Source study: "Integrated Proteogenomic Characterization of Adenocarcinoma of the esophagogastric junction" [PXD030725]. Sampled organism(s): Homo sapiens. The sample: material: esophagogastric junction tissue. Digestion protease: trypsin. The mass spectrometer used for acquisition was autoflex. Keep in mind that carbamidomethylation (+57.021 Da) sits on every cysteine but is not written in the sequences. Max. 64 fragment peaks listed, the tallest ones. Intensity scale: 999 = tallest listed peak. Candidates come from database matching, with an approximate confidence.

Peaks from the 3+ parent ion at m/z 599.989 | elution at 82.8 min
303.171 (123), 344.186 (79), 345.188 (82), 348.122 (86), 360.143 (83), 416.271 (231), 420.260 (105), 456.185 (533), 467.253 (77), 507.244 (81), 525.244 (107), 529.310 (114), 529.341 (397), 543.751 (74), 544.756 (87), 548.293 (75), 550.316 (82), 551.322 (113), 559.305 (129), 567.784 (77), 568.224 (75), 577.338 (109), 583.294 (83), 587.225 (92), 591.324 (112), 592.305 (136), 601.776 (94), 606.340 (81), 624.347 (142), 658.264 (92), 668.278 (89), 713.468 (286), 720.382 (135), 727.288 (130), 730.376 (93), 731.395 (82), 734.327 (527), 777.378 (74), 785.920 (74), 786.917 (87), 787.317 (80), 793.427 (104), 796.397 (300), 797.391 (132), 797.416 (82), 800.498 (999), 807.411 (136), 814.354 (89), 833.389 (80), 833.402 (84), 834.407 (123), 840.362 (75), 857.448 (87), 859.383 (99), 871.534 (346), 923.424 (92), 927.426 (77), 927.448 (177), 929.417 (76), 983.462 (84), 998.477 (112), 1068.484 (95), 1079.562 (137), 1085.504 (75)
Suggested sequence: QVIPWGDMASLALLQR
Match confidence: near certain, 99%
Not ruled out: nothing close
Mods: none
Monoisotopic mass: 1796.9607 Da
Bonds covered: 8 of 15
Protein match: Vacuolar protein sorting-associated protein 29 (VPS29, Q9UBQ0)
Location: 89-104
Termini: one end was not made by the enzyme
Marked peaks:
800.498	y7
456.185	int. PWGD
529.341	y4
871.534	y8
796.397	b7
713.468	y6
927.448	b8
624.347	b5
720.382	y13-H2O^2
559.305	y10^2
998.477	b9
420.260	b4-H2O
1068.484	b10-NH3
587.225	int. PWGDM
658.264	int. PWGDMA
606.340	b5-H2O
1085.504	b10
785.920	y14^2